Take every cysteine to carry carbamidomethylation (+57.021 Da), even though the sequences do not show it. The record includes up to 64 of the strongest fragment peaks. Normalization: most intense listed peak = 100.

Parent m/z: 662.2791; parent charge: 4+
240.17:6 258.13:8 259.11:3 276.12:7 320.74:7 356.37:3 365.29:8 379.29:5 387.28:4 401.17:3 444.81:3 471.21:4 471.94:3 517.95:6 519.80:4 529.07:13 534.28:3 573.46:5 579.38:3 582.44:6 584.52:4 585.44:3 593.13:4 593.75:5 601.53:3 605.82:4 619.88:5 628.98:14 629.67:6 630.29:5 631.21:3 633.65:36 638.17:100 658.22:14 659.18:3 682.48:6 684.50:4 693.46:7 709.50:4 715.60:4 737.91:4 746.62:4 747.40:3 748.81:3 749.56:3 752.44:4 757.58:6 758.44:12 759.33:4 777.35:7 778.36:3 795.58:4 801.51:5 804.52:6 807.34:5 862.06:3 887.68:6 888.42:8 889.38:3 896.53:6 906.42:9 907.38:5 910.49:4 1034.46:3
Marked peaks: 276.12: y2; 534.28: y4; 777.35: y6; 906.42: y7; 1034.46: y8; 401.17: b3; 658.22: b5; 471.21: b8-H3PO4^2+; 593.13: b10-H3PO4^2+; 628.98: b11-H3PO4^2+; 693.46: b12-H3PO4^2+; 529.07: b4 or b9-H3PO4^2+; 633.65: b10-H2O^2+ or b10-NH3^2+; 638.17: precursor-H3PO4^4+; 659.18: b5 M+1; 778.36: y6 M+1
ID: ERDKEVS(ph)DDEAEEKEDKEEEK (confidence 99%)
Chemical formula: C102H165N28O52P; Precursor mass error: +0.3 ppm; Share of listed intensity explained: 50%; Protein match: Heat shock protein HSP 90-alpha (HSP90AA1, P07900); Protein positions: 225-245; Species: Homo sapiens

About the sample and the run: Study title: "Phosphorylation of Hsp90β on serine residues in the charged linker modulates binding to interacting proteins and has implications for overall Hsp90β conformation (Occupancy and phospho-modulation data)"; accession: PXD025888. Taxonomy: Homo sapiens. The instrument used was Orbitrap Fusion. Low-resolution MS/MS; allow 0.5 m/z on fragment masses.